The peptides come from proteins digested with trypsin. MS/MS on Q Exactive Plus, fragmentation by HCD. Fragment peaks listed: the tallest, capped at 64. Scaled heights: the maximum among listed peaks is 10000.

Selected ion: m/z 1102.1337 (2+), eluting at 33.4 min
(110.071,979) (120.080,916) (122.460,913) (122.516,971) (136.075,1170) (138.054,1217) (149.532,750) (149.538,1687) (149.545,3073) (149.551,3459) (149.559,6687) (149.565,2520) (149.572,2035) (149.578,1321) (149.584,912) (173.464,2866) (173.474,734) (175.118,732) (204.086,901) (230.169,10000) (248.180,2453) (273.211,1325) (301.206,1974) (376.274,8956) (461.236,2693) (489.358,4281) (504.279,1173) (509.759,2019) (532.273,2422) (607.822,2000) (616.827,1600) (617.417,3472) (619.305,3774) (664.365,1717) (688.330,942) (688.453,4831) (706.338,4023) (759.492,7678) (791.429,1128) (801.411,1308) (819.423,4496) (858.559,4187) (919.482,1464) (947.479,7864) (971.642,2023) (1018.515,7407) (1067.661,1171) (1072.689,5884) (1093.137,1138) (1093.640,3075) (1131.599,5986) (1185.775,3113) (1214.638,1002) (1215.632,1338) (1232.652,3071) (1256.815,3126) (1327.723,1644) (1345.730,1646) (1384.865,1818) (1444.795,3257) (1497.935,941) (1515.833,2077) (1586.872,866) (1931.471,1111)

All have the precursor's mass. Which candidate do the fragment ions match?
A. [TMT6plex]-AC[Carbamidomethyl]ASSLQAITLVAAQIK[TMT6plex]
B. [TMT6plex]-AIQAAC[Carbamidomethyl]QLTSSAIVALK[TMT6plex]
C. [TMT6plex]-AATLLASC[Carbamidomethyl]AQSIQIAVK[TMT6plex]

A, that is, [TMT6plex]-AC[Carbamidomethyl]ASSLQAITLVAAQIK[TMT6plex]. Matched b and y ions per candidate: 25 for A, 3 for B and 2 for C.

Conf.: probable
Peak identities: y1+ = 376.274; y2+ = 489.358; y3+ = 617.417; y4+ = 688.453; y5+ = 759.492; y6+ = 858.559; y7+ = 971.642; y8+ = 1072.689; y9+ = 1185.775; y10+ = 1256.815; y11+ = 1384.865; b1+ = 301.206; b2+ = 461.236; b3+ = 532.273; b4+ = 619.305; b5+ = 706.338; b6+ = 819.423; b7+ = 947.479; b8+ = 1018.515; b9+ = 1131.599; b10+ = 1232.652; b11+ = 1345.730; b12+ = 1444.795; b13+ = 1515.833; b14+ = 1586.872; b5-H2O+ = 688.330; b6-H2O+ = 801.411; b10-H2O+ = 1214.638; b11-H2O+ = 1327.723; a1+ = 273.211; a3+ = 504.279; a6+ = 791.429; a7+ = 919.482; prec-H2O++ = 1093.137; prec-NH3++ = 1093.640; intact tag = 230.169; b10-H2O+ M+1 = 1215.632